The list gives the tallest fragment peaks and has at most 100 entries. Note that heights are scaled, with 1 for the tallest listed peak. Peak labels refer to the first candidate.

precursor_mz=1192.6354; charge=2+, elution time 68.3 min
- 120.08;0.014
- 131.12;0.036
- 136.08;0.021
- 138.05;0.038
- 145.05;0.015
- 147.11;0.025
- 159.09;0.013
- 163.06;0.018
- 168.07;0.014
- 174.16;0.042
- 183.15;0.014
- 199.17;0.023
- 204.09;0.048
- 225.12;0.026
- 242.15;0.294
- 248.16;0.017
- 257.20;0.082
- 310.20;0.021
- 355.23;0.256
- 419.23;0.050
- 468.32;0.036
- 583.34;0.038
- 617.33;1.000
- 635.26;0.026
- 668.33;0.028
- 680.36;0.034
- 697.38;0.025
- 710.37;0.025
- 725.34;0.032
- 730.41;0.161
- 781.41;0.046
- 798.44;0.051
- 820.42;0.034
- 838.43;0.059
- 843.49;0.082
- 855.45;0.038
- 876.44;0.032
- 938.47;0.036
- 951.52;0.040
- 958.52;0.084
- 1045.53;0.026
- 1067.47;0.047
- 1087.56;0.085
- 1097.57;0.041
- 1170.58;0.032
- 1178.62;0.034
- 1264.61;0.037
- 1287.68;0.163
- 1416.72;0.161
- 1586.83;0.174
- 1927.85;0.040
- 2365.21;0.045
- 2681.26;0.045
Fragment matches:
y1: 147.11
y2: 248.16
y4: 419.23
y6: 617.33
y7: 730.41
y8: 843.49
y9: 958.52
y10: 1087.56
y12: 1287.68
y13: 1416.72
y15: 1586.83
b2: 242.15
b3: 355.23
b4: 468.32
b5: 583.34
b6: 697.38
b7: 798.44
b8: 855.45
b10: 1097.57
y11-H2O: 1170.58
b2-NH3: 225.12
b6-NH3: 680.36
b7-NH3: 781.41
b8-NH3: 838.43
b9-NH3: 951.52
ID: LQLIDNTGLEVTEDLLPTGNTK
P(correct): 99%
Could also be: none in contention
Molecular formula: C103H174N26O38
Share of listed intensity explained: 77%
Cleavages seen: 17 of 21
Precursor neutral mass: 2383.256 Da
Order not shown by the fragments: L1-Q2, V11-T12, P17-T18, G19-N20

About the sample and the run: Digest: trypsin.